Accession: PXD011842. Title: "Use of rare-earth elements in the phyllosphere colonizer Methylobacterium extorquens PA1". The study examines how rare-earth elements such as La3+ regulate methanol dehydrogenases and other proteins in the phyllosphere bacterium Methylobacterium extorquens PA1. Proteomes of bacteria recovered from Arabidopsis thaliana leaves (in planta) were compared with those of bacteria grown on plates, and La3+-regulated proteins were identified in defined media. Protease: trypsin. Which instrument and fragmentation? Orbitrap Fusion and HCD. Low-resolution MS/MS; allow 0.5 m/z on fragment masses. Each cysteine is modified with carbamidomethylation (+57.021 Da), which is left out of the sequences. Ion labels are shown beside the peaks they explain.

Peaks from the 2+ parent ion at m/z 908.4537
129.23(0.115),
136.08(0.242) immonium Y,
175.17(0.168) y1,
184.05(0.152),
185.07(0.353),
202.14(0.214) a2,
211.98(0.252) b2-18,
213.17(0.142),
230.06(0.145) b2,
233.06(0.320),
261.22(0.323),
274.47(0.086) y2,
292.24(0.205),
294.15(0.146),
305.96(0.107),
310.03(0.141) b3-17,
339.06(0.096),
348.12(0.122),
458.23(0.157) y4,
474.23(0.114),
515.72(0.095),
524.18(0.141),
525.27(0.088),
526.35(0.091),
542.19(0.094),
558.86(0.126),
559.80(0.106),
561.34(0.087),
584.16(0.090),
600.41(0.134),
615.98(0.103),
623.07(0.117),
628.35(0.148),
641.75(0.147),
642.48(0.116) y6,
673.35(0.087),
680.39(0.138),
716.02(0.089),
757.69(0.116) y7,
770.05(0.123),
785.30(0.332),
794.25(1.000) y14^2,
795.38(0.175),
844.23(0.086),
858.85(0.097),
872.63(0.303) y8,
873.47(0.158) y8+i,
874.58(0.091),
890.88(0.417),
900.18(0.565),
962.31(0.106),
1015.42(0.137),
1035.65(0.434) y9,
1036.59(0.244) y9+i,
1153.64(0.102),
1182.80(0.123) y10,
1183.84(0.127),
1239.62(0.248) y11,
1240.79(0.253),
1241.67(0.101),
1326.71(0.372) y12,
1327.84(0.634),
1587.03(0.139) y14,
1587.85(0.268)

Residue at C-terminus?
R, that is, arginine.

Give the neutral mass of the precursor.
By the relation M = (m/z − 1.00728) × 2, M is 1814.893 Da.

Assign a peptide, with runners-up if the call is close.
QTPYSGFYDDALLAVR 99%

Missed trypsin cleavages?
None were missed.